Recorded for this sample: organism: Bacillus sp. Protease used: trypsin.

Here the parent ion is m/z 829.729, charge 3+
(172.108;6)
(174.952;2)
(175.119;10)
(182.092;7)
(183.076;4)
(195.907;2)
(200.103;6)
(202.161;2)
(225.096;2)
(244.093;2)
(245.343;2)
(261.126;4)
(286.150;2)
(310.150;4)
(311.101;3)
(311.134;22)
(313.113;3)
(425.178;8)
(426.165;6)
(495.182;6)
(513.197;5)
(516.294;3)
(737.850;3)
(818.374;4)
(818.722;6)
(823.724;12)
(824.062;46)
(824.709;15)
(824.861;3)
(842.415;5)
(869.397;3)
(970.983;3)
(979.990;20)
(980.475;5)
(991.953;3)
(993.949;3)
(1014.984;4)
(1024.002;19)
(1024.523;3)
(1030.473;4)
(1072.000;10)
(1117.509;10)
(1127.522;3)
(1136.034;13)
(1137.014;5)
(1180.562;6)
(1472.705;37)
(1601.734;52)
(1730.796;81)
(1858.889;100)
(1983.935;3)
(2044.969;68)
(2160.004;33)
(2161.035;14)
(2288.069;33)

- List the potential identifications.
  QAQDSVKEEAQRSGMYYVNQR (confidence 0.99)

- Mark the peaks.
  y1	175.119
y4	516.294
y6	842.415
y8	1030.473
y9	1117.509
y12	1472.705
y13	1601.734
y14	1730.796
y15	1858.889
y17	2044.969
y18	2160.004
y19	2288.069
b2	200.103
y2-NH3	286.150
y18-NH3²⁺	1072.000
y19-NH3²⁺	1136.034
b2-H2O	182.092
b2-NH3	183.076
b3-H2O	310.150
b3-NH3	311.134
b4-H2O	425.178
b4-NH3	426.165
b5-NH3	513.197
b8-NH3	869.397
a2	172.108
precursor-H2O³⁺	823.724
precursor-NH3³⁺	824.062
internal-QD	244.093